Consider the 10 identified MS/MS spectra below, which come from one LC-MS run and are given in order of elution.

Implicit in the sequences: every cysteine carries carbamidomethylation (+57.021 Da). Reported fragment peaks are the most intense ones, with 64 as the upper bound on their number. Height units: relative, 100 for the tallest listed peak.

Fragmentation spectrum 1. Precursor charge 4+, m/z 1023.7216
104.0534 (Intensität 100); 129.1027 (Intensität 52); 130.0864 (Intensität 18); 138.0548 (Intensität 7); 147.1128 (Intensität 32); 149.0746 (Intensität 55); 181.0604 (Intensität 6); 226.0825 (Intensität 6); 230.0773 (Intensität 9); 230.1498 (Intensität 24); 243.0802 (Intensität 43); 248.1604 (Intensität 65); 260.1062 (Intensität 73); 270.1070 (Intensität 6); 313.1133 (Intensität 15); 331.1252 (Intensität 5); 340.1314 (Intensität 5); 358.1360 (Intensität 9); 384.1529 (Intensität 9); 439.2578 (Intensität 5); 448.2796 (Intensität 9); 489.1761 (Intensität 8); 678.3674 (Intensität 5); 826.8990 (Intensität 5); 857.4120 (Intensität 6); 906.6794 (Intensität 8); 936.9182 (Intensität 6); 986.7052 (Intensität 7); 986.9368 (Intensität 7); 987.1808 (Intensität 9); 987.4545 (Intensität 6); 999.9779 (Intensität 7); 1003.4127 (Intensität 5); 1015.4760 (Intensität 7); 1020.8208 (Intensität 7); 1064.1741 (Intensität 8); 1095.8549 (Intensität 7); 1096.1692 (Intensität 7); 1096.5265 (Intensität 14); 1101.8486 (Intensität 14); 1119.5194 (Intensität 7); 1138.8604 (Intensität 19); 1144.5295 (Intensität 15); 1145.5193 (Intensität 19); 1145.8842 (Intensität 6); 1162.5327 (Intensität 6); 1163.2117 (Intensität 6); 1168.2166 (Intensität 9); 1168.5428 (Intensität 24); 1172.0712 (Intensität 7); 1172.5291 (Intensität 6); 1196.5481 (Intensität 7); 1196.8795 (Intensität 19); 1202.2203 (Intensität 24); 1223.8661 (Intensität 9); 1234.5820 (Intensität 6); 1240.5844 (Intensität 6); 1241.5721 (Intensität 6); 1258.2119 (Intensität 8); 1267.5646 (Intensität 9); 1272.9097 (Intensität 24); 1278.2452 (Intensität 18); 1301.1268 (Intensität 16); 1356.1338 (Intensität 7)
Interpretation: MQNDTAENETTEKEEKSESRQERYEIEETETVTK 90%
Modified residues: none | Calculated monoisotopic mass: 4090.8397 Da | Share of listed intensity explained: 54% | Protein's organism: Homo sapiens
Explained peaks:
147.1128 → y1+
248.1604 → y2+
448.2796 → y4+
678.3674 → y6+
1144.5295 → y28+++
1168.2166 → y29+++
1278.2452 → y32+++
260.1062 → b2+
489.1761 → b4+
129.1027 → y1-H2O+
130.0864 → y1-NH3+
230.1498 → y2-H2O+
243.0802 → b2-NH3+
230.0773 → int. ND
313.1133 → int. NDT-H2O
331.1252 → int. NDT
358.1360 → int. QND
104.0534 → Imm-M
1168.5428 → y29+++ isotope

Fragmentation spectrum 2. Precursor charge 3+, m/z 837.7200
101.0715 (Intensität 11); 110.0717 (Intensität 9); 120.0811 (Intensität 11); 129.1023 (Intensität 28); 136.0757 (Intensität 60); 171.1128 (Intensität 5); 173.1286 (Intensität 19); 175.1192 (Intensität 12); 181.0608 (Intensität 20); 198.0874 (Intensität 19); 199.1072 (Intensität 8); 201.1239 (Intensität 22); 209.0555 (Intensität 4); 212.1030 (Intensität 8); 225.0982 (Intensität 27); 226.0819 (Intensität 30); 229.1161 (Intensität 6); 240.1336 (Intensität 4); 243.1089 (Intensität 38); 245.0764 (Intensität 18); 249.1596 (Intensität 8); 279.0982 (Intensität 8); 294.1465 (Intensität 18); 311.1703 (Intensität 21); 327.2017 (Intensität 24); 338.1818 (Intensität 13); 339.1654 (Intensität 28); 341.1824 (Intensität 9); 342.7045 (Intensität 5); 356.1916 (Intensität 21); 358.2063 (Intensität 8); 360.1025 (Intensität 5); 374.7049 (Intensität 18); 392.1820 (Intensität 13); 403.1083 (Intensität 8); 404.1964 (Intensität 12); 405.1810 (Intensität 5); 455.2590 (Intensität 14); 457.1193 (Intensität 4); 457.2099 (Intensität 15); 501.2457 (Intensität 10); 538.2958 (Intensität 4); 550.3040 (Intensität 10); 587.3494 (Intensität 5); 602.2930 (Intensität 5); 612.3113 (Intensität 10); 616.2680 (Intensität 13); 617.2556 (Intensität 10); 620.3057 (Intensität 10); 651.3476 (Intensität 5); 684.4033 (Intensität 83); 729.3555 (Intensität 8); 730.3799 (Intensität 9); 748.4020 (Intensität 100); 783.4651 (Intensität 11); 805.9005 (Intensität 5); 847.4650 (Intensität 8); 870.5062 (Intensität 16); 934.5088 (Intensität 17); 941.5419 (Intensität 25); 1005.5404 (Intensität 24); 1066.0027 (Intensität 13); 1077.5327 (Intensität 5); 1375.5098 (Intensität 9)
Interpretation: QNLYDLDEDDDGIASVPTKQM[Oxidation]K 90%
Modified residues: oxidation on M21 | Calculated monoisotopic mass: 2510.1483 Da | Share of listed intensity explained: 78% | Protein's organism: Homo sapiens
Explained peaks:
294.1465 → y2+
550.3040 → y4+
651.3476 → y5+
748.4020 → y6+
374.7049 → y6++
847.4650 → y7+
934.5088 → y8+
1005.5404 → y9+
243.1089 → b2+
356.1916 → b3+
129.1023 → y1-H2O+
358.2063 → y3-CH4SO+
404.1964 → y3-H2O+
405.1810 → y3-NH3+
587.3494 → y5-CH4SO+
684.4033 → y6-CH4SO+
730.3799 → y6-H2O+
342.7045 → y6-CH4SO++
870.5062 → y8-CH4SO+
941.5419 → y9-CH4SO+
225.0982 → b2-H2O+
226.0819 → b2-NH3+
338.1818 → b3-H2O+
339.1654 → b3-NH3+
501.2457 → b4-H2O+
616.2680 → b5-H2O+
617.2556 → b5-NH3+
729.3555 → b6-H2O+
1375.5098 → b12-H2O+
101.0715 → a1+
171.1128 → int. GI
199.1072 → int. PT
201.1239 → int. DL-CO
229.1161 → int. DL
245.0764 → int. DE
279.0982 → int. YD
327.2017 → int. PTK
360.1025 → int. DED
392.1820 → int. LYD
403.1083 → int. DDDG
455.2590 → int. PTKQ
602.2930 → int. PTKQM[Oxidation]
136.0757 → Imm-Y

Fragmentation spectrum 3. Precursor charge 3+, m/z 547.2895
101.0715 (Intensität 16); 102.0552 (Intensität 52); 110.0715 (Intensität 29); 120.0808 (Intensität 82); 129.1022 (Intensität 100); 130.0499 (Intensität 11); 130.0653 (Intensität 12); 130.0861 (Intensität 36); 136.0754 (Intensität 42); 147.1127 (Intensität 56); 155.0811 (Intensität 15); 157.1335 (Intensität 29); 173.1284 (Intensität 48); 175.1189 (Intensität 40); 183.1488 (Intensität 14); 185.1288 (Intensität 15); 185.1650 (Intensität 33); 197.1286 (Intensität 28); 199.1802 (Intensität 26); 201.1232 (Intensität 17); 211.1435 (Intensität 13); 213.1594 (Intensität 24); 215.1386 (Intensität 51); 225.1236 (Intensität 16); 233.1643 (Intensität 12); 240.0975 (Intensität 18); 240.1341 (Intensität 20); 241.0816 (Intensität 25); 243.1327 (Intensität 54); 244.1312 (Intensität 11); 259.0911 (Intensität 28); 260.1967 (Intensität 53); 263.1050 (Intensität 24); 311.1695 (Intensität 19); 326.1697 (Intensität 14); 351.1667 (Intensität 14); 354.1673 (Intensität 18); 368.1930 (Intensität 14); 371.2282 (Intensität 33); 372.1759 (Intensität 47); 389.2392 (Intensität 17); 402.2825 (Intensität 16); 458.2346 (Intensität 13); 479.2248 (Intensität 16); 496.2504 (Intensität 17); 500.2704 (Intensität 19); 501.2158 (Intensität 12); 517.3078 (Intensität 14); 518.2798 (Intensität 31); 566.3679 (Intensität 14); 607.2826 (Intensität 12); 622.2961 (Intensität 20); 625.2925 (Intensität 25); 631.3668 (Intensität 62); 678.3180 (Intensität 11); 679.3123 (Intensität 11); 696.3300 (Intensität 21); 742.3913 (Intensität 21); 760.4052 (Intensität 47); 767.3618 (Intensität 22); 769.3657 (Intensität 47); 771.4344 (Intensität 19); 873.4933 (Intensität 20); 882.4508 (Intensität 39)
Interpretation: [Gln->pyro-Glu]-QKQQEAALELEELK 99%
Modified residues: cyclisation to pyroglutamate on the N-terminus | Calculated monoisotopic mass: 1638.8465 Da | Share of listed intensity explained: 46% | Protein's organism: Homo sapiens
Explained peaks:
147.1127 → y1+
260.1967 → y2+
389.2392 → y3+
518.2798 → y4+
631.3668 → y5+
760.4052 → y6+
873.4933 → y7+
240.1341 → b2+
368.1930 → b3+
496.2504 → b4+
625.2925 → b5+
696.3300 → b6+
767.3618 → b7+
129.1022 → y1-H2O+
130.0861 → y1-NH3+
371.2282 → y3-H2O+
500.2704 → y4-H2O+
742.3913 → y6-H2O+
351.1667 → b3-NH3+
479.2248 → b4-NH3+
607.2826 → b5-H2O+
678.3180 → b6-H2O+
354.1673 → int. ELE-H2O
372.1759 → int. ELE
501.2158 → int. ELEE
101.0715 → Imm-Q
102.0552 → Imm-E

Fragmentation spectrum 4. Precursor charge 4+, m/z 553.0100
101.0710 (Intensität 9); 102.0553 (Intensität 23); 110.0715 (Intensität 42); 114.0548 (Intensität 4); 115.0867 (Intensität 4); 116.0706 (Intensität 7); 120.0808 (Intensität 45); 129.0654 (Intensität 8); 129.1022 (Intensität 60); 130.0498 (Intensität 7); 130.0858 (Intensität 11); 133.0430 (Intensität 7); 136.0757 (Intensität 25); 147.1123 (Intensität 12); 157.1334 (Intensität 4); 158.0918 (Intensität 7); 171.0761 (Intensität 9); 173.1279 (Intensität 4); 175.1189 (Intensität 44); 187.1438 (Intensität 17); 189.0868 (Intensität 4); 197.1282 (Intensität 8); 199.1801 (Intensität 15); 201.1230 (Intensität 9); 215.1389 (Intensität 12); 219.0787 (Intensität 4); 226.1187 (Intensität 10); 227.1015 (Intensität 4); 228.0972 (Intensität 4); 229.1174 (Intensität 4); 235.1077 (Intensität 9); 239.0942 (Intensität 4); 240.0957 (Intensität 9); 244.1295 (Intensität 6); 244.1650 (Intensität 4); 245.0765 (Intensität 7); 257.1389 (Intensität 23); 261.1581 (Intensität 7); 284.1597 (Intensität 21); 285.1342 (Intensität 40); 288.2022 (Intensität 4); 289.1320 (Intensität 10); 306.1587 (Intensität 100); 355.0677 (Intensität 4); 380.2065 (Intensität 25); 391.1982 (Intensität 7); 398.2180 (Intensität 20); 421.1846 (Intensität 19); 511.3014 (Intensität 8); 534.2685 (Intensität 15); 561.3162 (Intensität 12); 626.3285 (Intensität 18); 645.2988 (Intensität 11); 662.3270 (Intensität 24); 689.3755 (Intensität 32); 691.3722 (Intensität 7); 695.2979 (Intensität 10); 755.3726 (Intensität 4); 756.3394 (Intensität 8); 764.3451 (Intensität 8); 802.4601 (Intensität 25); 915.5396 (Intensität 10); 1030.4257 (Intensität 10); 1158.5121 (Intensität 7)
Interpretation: HFILDECDKM[Oxidation]LEQLDMR 99%
Modified residues: oxidation on M10 | Calculated monoisotopic mass: 2208.0013 Da | Share of listed intensity explained: 57% | Protein's organism: Homo sapiens
Explained peaks:
175.1189 → y1+
306.1587 → y2+
421.1846 → y3+
534.2685 → y4+
662.3270 → y5+
285.1342 → b2+
398.2180 → b3+
511.3014 → b4+
626.3285 → b5+
755.3726 → b6+
1030.4257 → b8+
1158.5121 → b9+
158.0918 → y1-NH3+
289.1320 → y2-NH3+
645.2988 → y5-NH3+
380.2065 → b3-H2O+
257.1389 → a2+
201.1230 → int. LD-CO
229.1174 → int. LD
244.1295 → int. DK
245.0765 → int. DE
261.1581 → int. FI
101.0710 → Imm-Q
102.0553 → Imm-E
110.0715 → Imm-H
120.0808 → Imm-F
133.0430 → Imm-C(cam)

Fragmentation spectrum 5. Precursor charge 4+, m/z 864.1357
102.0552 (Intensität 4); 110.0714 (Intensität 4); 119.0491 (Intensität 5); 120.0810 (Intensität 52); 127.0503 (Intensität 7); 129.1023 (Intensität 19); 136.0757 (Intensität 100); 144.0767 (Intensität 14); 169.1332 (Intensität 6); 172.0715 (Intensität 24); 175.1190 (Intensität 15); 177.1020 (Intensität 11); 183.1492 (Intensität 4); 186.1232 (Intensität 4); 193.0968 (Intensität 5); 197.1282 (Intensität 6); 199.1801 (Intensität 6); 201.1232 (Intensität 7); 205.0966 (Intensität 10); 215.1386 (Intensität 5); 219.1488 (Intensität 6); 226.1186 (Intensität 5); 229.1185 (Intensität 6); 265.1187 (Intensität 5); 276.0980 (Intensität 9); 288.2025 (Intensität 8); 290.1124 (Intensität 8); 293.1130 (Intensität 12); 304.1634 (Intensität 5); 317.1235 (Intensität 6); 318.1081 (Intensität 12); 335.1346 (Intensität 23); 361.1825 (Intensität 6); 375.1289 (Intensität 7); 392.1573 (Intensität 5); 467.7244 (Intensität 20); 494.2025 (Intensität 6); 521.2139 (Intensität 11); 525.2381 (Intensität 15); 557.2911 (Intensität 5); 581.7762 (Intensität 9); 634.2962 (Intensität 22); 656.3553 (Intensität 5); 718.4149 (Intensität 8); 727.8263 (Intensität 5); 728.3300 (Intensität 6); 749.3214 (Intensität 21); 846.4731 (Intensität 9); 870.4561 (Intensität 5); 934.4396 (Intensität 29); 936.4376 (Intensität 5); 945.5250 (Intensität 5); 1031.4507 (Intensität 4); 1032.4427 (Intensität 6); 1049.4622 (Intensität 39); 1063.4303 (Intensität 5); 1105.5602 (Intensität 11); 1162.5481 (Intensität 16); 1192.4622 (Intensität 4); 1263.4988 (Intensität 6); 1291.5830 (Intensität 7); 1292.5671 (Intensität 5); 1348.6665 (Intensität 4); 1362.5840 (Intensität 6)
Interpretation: NGYGFVEFDDLRDADDAVYELN[Deamidated]GKDLCGER 90%
Modified residues: deamidation on N22 | Calculated monoisotopic mass: 3452.5103 Da | Share of listed intensity explained: 74% | Protein's organism: Homo sapiens
Explained peaks:
175.1190 → y1+
304.1634 → y2+
361.1825 → y3+
521.2139 → y4+
634.2962 → y5+
749.3214 → y6+
934.4396 → y8+
467.7244 → y8++
1049.4622 → y9+
525.2381 → y9++
1162.5481 → y10+
581.7762 → y10++
1291.5830 → y11+
727.8263 → y12++
172.0715 → b2+
335.1346 → b3+
392.1573 → b4+
1031.4507 → y9-H2O+
1032.4427 → y9-NH3+
317.1235 → b3-H2O+
318.1081 → b3-NH3+
375.1289 → b4-NH3+
144.0767 → a2+
177.1020 → int. GF-CO
186.1232 → int. GK
201.1232 → int. VE-CO
205.0966 → int. GF
229.1185 → int. VE
265.1187 → int. YE-CO
293.1130 → int. YE
102.0552 → Imm-E
120.0810 → Imm-F
136.0757 → Imm-Y
728.3300 → y12++ isotope

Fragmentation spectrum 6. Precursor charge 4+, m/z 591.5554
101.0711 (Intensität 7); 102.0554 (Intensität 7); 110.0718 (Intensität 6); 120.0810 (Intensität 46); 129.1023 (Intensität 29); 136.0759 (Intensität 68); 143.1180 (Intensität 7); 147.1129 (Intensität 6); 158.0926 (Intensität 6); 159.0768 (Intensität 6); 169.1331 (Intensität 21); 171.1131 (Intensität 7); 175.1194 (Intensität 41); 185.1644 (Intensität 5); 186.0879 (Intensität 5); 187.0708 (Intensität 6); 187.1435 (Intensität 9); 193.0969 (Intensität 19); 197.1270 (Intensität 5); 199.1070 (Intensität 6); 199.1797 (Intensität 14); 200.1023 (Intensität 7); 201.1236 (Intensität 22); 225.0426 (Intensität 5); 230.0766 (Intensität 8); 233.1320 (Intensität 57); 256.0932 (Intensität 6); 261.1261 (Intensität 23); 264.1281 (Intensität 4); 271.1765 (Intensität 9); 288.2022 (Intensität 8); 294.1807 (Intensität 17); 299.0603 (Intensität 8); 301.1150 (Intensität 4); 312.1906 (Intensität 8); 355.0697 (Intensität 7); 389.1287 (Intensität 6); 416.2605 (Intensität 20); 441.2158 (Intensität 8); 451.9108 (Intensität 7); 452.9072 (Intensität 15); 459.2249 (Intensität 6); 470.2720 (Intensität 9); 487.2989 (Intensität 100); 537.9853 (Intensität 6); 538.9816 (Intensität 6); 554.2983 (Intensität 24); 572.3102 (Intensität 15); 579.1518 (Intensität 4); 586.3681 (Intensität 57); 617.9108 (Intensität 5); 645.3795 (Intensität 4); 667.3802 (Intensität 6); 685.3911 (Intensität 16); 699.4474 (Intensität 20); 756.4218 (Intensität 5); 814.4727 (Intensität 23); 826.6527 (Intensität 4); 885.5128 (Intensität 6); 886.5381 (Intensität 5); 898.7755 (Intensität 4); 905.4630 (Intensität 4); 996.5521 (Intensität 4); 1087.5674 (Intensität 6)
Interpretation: M[Oxidation]LPTIIADNAGYDSADLVAQLR 99%
Modified residues: oxidation on M1 | Calculated monoisotopic mass: 2362.1839 Da | Share of listed intensity explained: 69% | Protein's organism: Homo sapiens
Explained peaks:
175.1194 → y1+
288.2022 → y2+
416.2605 → y3+
487.2989 → y4+
586.3681 → y5+
699.4474 → y6+
814.4727 → y7+
885.5128 → y8+
1087.5674 → y10+
261.1261 → b2+
459.2249 → b4+
572.3102 → b5+
685.3911 → b6+
756.4218 → b7+
158.0926 → y1-NH3+
271.1765 → y2-NH3+
470.2720 → y4-NH3+
197.1270 → b2-CH4SO+
294.1807 → b3-CH4SO+
441.2158 → b4-H2O+
554.2983 → b5-H2O+
667.3802 → b6-H2O+
233.1320 → a2+
143.1180 → int. VA-CO
159.0768 → int. SA
171.1131 → int. VA
186.0879 → int. NA
187.0708 → int. AD
199.1070 → int. PT
200.1023 → int. AQ
230.0766 → int. DN
301.1150 → int. ADN
312.1906 → int. LPT
389.1287 → int. DSAD
101.0711 → Imm-Q
136.0759 → Imm-Y

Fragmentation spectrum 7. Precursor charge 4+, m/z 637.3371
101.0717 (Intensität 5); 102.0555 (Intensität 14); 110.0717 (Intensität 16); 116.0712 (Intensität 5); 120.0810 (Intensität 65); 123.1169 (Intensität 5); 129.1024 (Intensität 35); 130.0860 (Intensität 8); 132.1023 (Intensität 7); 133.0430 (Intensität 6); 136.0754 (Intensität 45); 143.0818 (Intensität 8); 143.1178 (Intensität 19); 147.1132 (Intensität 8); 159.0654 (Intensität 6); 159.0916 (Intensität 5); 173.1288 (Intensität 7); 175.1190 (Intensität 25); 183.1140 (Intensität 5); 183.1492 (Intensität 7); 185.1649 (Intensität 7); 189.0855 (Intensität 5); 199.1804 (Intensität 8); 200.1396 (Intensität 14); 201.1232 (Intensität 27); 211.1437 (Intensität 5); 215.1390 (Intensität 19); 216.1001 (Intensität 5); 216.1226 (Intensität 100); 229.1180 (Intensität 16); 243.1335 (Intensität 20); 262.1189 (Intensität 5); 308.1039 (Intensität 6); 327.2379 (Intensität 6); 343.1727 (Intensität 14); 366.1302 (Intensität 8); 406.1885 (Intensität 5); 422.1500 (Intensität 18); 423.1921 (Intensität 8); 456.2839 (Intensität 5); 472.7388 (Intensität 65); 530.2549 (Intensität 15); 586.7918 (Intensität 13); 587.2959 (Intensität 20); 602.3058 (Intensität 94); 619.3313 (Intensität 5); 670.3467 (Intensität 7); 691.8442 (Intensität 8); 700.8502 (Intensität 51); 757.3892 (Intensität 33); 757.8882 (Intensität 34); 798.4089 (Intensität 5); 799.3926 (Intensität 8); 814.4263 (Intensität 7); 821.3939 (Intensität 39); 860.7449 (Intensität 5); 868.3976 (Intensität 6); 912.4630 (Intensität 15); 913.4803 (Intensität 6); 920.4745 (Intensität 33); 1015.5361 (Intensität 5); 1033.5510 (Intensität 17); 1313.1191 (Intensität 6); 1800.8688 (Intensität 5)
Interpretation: KVVEYSDVILEVLDARDPLGCR 99%
Modified residues: only the fixed ones | Calculated monoisotopic mass: 2545.3210 Da | Share of listed intensity explained: 57% | Protein's organism: Homo sapiens
Explained peaks:
175.1190 → y1+
602.3058 → y5+
472.7388 → y8++
530.2549 → y9++
586.7918 → y10++
700.8502 → y12++
757.3892 → y13++
327.2379 → b3+
456.2839 → b4+
821.3939 → b7+
920.4745 → b8+
1033.5510 → b9+
691.8442 → y12-H2O++
912.4630 → y16-NH3++
211.1437 → b2-NH3+
1015.5361 → b9-H2O+
201.1232 → int. VE-CO
215.1390 → int. LE-CO
229.1180 → int. VE
243.1335 → int. LE
343.1727 → int. DAR
366.1302 → int. YSD
102.0555 → Imm-E
133.0430 → Imm-C(cam)
136.0754 → Imm-Y
757.8882 → y13++ isotope

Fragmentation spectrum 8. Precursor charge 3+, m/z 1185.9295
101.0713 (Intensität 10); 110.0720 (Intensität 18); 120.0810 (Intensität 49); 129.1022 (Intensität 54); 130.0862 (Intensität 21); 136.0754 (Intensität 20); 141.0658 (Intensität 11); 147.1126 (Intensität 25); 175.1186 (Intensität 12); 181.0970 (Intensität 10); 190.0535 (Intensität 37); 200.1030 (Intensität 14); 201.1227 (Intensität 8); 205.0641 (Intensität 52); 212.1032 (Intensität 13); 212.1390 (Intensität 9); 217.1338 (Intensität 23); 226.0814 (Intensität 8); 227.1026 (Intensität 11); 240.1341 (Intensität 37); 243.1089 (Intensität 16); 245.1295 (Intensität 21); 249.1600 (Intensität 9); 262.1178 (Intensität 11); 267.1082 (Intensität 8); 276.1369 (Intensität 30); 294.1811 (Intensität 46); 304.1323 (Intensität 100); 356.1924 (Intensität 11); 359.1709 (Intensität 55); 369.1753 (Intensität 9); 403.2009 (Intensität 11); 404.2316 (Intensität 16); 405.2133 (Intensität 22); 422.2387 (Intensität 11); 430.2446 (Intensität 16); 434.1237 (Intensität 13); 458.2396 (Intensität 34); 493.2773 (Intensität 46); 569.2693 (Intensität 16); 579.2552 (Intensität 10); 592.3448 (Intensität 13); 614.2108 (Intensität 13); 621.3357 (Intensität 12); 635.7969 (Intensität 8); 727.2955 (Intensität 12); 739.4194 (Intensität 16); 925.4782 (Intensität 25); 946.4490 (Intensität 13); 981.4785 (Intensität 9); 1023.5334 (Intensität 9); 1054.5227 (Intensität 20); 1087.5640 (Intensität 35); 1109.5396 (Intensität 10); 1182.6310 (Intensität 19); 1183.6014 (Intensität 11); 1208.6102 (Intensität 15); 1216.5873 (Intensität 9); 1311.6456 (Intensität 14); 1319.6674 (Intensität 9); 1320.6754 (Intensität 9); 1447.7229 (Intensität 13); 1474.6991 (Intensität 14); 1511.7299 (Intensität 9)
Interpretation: M[Oxidation]GVVECAKHELLQPFNVLYEKEGEFVAQFK 99%
Modified residues: oxidation on M1 | Calculated monoisotopic mass: 3554.7578 Da | Share of listed intensity explained: 68% | Protein's organism: Homo sapiens
Explained peaks:
147.1126 → y1+
294.1811 → y2+
422.2387 → y3+
493.2773 → y4+
592.3448 → y5+
739.4194 → y6+
925.4782 → y8+
1054.5227 → y9+
1311.6456 → y11+
205.0641 → b2+
304.1323 → b3+
403.2009 → b4+
579.2552 → b10++
635.7969 → b11++
1511.7299 → b13+
129.1022 → y1-H2O+
130.0862 → y1-NH3+
404.2316 → y3-H2O+
405.2133 → y3-NH3+
141.0658 → b2-CH4SO+
240.1341 → b3-CH4SO+
276.1369 → a3+
200.1030 → int. AQ
217.1338 → int. PF-CO
245.1295 → int. PF
262.1178 → int. FN
267.1082 → int. HE
359.1709 → int. PFN
458.2396 → int. PFNV
101.0713 → Imm-Q
110.0720 → Imm-H
120.0810 → Imm-F
136.0754 → Imm-Y

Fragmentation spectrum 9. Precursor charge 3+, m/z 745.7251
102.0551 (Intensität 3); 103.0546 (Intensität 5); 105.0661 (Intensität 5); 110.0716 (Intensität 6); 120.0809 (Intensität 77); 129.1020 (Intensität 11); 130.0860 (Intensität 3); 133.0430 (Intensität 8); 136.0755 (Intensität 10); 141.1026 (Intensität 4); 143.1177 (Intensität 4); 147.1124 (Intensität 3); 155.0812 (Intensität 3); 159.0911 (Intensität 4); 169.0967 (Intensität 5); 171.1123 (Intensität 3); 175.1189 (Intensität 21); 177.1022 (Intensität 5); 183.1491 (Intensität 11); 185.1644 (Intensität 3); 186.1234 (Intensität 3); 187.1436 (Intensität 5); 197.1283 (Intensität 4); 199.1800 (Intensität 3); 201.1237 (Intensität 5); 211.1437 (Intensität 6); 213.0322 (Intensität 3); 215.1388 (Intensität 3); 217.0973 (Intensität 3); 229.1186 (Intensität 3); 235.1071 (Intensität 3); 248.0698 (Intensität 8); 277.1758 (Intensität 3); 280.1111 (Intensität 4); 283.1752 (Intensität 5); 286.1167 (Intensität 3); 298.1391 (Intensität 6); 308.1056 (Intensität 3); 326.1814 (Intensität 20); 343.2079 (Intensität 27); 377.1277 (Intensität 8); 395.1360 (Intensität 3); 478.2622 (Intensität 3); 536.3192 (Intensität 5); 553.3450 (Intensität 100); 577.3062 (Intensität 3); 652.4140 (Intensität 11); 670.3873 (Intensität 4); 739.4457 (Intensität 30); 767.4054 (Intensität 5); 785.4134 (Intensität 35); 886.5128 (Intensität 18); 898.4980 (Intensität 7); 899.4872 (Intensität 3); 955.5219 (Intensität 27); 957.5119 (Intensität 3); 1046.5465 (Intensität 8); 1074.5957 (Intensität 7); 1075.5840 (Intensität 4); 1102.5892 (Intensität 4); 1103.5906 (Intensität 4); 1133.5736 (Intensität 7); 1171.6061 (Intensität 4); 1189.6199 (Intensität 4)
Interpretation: ERGITLDLGFSCFSVPLPAR 99%
Modified residues: only the fixed ones | Calculated monoisotopic mass: 2234.1518 Da | Share of listed intensity explained: 85% | Protein's organism: Homo sapiens
Explained peaks:
175.1189 → y1+
343.2079 → y3+
553.3450 → y5+
277.1758 → y5++
652.4140 → y6+
739.4457 → y7+
886.5128 → y8+
1046.5465 → y9+
1133.5736 → y10+
670.3873 → b6+
785.4134 → b7+
898.4980 → b8+
955.5219 → b9+
478.2622 → b9++
1102.5892 → b10+
1189.6199 → b11+
326.1814 → y3-NH3+
536.3192 → y5-NH3+
767.4054 → b7-H2O+
1171.6061 → b11-H2O+
102.0551 → a1+
1074.5957 → a10+
141.1026 → int. PA-CO
143.1177 → int. GI-CO
169.0967 → int. PA
171.1123 → int. GI
183.1491 → int. PL-CO
187.1436 → int. IT-CO
197.1283 → int. VP
201.1237 → int. LD-CO
211.1437 → int. PL
215.1388 → int. IT
217.0973 → int. FS-H2O
229.1186 → int. LD
235.1071 → int. FS
248.0698 → int. SC
280.1111 → int. CF-CO
308.1056 → int. CF
377.1277 → int. FSC-H2O
395.1360 → int. FSC
120.0809 → Imm-F
133.0430 → Imm-C(cam)
1103.5906 → b10+ isotope

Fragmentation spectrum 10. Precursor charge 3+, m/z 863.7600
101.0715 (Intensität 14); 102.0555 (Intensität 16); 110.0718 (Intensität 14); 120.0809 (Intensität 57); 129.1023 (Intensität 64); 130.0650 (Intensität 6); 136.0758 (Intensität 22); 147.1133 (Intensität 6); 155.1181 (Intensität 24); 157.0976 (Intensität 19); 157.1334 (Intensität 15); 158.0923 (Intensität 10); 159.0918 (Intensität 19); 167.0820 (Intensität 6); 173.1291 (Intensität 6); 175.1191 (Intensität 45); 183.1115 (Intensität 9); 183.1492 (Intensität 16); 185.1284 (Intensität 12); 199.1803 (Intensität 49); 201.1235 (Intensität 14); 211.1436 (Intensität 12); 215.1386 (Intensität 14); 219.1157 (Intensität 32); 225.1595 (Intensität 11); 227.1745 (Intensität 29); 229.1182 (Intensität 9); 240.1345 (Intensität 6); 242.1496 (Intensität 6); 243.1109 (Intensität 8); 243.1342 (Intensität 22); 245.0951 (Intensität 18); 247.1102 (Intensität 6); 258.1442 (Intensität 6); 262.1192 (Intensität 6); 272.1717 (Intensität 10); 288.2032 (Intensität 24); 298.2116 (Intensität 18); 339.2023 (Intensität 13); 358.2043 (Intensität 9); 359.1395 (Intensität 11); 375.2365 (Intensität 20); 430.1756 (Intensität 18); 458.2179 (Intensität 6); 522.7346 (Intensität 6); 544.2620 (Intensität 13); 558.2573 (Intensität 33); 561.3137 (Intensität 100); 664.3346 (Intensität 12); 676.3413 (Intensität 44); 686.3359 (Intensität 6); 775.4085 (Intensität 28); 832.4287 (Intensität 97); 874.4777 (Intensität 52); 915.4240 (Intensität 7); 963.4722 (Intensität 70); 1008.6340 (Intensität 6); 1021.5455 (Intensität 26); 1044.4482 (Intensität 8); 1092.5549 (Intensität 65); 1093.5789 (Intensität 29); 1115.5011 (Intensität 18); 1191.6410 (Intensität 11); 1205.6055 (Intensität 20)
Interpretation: GVIPM[Oxidation]NAKDLEEALEMGVDWSLR 90%
Modified residues: oxidation on M5 | Calculated monoisotopic mass: 2588.2615 Da | Share of listed intensity explained: 54% | Protein's organism: Homo sapiens
Explained peaks:
175.1191 → y1+
288.2032 → y2+
375.2365 → y3+
561.3137 → y4+
676.3413 → y5+
775.4085 → y6+
832.4287 → y7+
963.4722 → y8+
1205.6055 → y10+
157.0976 → b2+
158.0923 → y1-NH3+
358.2043 → y3-NH3+
129.1023 → a2+
157.1334 → int. AL-CO
173.1291 → int. SL-CO
183.1115 → int. SL-H2O
183.1492 → int. IP-CO
185.1284 → int. AL
201.1235 → int. SL
211.1436 → int. IP
215.1386 → int. LE-CO
229.1182 → int. DL
243.1342 → int. LE
245.0951 → int. PM[Oxidation]
359.1395 → int. PM[Oxidation]N
430.1756 → int. PM[Oxidation]NA
102.0555 → Imm-E
159.0918 → Imm-W

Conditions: Species of origin: Homo sapiens. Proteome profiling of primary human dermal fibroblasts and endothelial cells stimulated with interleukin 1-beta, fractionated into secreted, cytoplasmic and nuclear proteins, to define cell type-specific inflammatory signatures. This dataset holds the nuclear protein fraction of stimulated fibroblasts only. Digested with trypsin. Peptide fragmentation: HCD.